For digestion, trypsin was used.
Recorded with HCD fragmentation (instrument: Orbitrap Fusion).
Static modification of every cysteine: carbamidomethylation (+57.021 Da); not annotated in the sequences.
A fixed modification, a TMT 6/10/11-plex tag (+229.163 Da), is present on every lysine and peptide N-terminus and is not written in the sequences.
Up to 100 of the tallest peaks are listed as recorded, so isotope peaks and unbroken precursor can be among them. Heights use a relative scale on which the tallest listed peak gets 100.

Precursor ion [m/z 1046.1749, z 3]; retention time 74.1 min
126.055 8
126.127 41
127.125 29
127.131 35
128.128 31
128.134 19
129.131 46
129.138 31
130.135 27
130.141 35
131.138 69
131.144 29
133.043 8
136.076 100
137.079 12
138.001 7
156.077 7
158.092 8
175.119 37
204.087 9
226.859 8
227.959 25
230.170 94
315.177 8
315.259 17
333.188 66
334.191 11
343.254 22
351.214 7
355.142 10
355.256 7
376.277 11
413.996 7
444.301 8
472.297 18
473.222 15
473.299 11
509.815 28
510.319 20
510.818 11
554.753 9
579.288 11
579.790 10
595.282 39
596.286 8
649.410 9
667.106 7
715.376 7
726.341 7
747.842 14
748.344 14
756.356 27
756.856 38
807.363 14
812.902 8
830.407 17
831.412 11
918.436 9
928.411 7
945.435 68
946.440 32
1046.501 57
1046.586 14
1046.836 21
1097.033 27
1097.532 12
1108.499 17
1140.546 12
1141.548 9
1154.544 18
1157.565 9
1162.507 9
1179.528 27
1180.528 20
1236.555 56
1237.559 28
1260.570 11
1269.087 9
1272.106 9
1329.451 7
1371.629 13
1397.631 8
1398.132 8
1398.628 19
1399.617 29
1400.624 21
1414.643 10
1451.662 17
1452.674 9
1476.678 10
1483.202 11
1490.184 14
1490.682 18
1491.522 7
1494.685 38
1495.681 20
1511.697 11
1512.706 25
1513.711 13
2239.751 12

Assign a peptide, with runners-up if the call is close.
IEENDDYAGYIIPPCPPRPDFDASR [90%]

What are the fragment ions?
ion	m/z
tag reporter	126.127
tag reporter	127.125
tag reporter	127.131
tag reporter	128.128
tag reporter	128.134
tag reporter	129.131
tag reporter	129.138
tag reporter	130.135
tag reporter	130.141
tag reporter	131.138
tag reporter	131.144
C(cam) immonium	133.043
Y immonium	136.076
Y immonium M+1	137.079
y1-NH3	158.092
y1	175.119
cleaved tag	230.170
y3-H2O	315.177
a1	315.259
y3	333.188
y3 M+1	334.191
b1	343.254
int(PPR)	351.214
int(PPC)	355.142
a2	444.301
b2	472.297
b2 M+1	473.299
y10++	579.288
y10++ M+1	579.790
y5	595.282
y5 M+1	596.286
b4	715.376
y13-NH3++	747.842
y13-NH3++ M+1	748.344
y13++	756.356
y13++ M+1	756.856
y7	807.363
y14++	812.902
b5	830.407
b5 M+1	831.412
b6-NH3	928.411
b6	945.435
b6 M+1	946.440
b7	1108.499
y10-NH3	1140.546
y10-NH3 M+1	1141.548
y10	1157.565
b8-NH3	1162.507
b8	1179.528
b8 M+1	1180.528
b9	1236.555
b9 M+1	1237.559
a10	1371.629
y24++	1397.631
y24++ M+1	1398.132
y24++ M+2	1398.628
b10	1399.617
b10 M+1	1400.624
y12	1414.643
b11-H2O	1494.685
b11-H2O M+1	1495.681
y13	1511.697
b11	1512.706
b11 M+1	1513.711

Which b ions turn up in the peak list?
b1, b2, b4, b5, b6, b7, b8, b9, b10 and b11.